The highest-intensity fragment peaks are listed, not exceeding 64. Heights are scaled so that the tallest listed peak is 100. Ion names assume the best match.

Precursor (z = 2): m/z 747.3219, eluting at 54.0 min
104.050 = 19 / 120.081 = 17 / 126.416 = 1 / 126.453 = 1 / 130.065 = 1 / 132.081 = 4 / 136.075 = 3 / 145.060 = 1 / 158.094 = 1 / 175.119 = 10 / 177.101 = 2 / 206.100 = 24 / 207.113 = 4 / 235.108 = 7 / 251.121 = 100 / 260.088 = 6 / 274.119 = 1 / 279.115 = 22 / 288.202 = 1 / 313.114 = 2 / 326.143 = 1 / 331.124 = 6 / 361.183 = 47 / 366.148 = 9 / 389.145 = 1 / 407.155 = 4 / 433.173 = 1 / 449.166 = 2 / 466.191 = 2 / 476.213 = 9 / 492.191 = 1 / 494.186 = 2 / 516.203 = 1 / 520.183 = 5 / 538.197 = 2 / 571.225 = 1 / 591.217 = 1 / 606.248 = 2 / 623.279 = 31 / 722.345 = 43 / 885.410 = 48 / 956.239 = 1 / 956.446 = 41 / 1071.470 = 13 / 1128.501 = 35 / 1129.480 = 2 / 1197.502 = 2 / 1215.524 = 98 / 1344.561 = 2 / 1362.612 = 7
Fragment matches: 175.119 y1, 361.183 y3, 476.213 y4, 623.279 y5, 722.345 y6, 885.410 y7, 956.446 y8, 1071.470 y9, 1128.501 y10, 1215.524 y11, 279.115 b2, 366.148 b3, 538.197 b5, 158.094 y1-NH3, 606.248 y5-NH3, 520.183 b5-H2O, 591.217 b6-H2O, 251.121 a2, 145.060 int(SG), 207.113 int(FS-CO), 235.108 int(FS), 260.088 int(SGD), 331.124 int(SGDA), 407.155 int(FSGD), 449.166 int(FDGE), 120.081 Imm-F, 136.075 Imm-Y
Match: MFSGDAYVFDGER, 0.99
Formula: C66H92N16O22S; Calculated monoisotopic mass: 1492.6293 Da; Intensity explained: 87%; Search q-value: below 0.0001

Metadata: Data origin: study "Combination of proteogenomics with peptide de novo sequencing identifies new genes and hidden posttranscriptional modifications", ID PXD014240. Biological source: Sordaria macrospora. Digestion was done with trypsin.